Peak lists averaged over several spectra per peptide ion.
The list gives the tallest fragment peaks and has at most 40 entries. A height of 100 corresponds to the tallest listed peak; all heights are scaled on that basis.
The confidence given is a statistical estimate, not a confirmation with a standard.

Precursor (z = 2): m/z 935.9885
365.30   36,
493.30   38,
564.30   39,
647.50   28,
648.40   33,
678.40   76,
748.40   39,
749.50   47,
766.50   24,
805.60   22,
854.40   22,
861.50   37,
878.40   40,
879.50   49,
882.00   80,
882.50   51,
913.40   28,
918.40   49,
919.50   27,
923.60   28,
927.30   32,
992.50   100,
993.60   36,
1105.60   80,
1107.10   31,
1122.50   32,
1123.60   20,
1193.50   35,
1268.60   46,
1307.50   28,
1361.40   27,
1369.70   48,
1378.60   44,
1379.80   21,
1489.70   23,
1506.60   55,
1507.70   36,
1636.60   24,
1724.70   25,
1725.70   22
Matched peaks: y3 at 365.30; y4 at 493.30; y5 at 564.30; y6 at 678.40; b7-H2O at 748.40; y7 at 749.50; b7 at 766.50; b8-H2O at 861.50; y8 at 878.40; b8 at 879.50; precursor-H2O^2 at 927.30; y9 at 992.50; y10 at 1105.60; b10 at 1122.50; b10+i at 1123.60; b11 at 1193.50; y11 at 1268.60; b12 at 1307.50; y12 at 1369.70; b13 at 1378.60; b14-NH3 at 1489.70; b16 at 1724.70; b16+i at 1725.70
Possible sequences:
1. GIAFITYLNEANAQFAK [0.99]
Mods: none
Formula: C87H131N21O25
Calculated monoisotopic mass: 1869.9625 Da
Explained intensity: 62%
Protein: Pre-mRNA-splicing factor cwf2 (cwf2, P87126)
Order not fixed by the main ion series: G1-I5, F15-A16

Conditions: Organism of origin: Schizosaccharomyces pombe. For these spectra the fragmentation method was CID. Fragment tolerance: 0.5 m/z.